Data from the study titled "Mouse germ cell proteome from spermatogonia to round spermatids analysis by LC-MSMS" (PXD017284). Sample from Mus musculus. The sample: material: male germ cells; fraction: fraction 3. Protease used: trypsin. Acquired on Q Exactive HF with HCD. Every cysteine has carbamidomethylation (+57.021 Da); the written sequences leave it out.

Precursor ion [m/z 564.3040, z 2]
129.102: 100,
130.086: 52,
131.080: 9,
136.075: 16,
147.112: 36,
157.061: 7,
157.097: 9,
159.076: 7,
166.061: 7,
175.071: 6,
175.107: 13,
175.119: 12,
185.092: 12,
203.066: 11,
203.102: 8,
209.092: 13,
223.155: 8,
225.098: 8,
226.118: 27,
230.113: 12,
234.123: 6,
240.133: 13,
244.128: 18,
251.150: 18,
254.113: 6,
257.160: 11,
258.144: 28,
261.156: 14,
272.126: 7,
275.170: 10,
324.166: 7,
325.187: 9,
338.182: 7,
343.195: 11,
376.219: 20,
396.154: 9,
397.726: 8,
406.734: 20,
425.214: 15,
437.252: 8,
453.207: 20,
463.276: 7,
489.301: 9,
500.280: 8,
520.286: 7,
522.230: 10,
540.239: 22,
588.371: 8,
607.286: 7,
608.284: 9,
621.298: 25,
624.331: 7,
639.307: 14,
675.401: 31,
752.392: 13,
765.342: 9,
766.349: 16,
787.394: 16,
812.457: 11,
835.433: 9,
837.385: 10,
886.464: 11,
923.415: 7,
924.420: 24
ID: SDLHSVLTQK (99%)
Molecular formula: C48H82N14O17
Monoisotopic mass: 1126.5982 Da
Share of listed intensity explained: 58%
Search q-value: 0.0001
Species: Mus musculus
Measured neutral mass: 1126.593 Da
Order taken from the database: S1-D2
Ion assignments: 129.102 (y1-H2O), 130.086 (y1-NH3), 147.112 (y1), 175.071 (a2), 203.066 (b2), 257.160 (y2-H2O), 258.144 (y2-NH3), 275.170 (y2), 324.166 (int. HSV), 325.187 (int. LTQ-H2O), 338.182 (int. LHS), 343.195 (int. LTQ), 376.219 (y3), 397.726 (y7-H2O 2+), 406.734 (y7 2+), 425.214 (a4), 437.252 (int. LHSV), 453.207 (b4), 463.276 (y8 2+), 489.301 (y4), 522.230 (b5-H2O), 540.239 (b5), 588.371 (y5), 621.298 (b6-H2O), 639.307 (b6), 675.401 (y6), 752.392 (b7), 812.457 (y7), 835.433 (b8-H2O)